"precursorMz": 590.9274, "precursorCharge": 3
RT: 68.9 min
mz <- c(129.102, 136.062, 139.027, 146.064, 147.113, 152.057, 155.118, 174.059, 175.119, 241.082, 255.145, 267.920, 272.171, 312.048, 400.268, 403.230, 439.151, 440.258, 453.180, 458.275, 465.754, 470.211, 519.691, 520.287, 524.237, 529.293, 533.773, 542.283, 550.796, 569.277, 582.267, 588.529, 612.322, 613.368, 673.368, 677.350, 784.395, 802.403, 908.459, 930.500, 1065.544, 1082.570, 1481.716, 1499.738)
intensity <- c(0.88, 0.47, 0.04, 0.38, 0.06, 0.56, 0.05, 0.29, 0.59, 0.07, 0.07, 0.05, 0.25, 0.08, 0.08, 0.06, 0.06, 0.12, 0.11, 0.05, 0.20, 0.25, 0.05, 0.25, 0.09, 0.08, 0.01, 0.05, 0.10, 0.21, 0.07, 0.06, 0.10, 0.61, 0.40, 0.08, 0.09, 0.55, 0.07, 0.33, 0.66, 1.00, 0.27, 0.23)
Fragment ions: y1 at 175.119 | y2 at 272.171 | y3 at 400.268 | y6 at 673.368 | y7 at 802.403 | y8 at 930.500 | y8^2 at 465.754 | b1 at 174.059 | y2-17 at 255.145 | y7-18 at 784.395 | y13-98 at 1499.738 | a1 at 146.064
Rank 1: (ac)-MEEES(ph)IKEGSEKPR [99%]
Modifications: acetylation on the N-terminus and phosphorylation on S5; Molecular formula: C69H116N19O31PS; Calculated mass: 1769.7543 Da; Explained intensity: 34%; Bond coverage: 7 of 13; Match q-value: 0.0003; Protein match: Pleckstrin homology domain-containing family O member 2 (Plekho2, Q8K124); Position in protein: 1-14; Measured neutral mass: 1769.760 Da

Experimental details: Species sampled: Mus musculus. Enzyme used for proteolysis: trypsin. Note that the instrument was Q Exactive HF.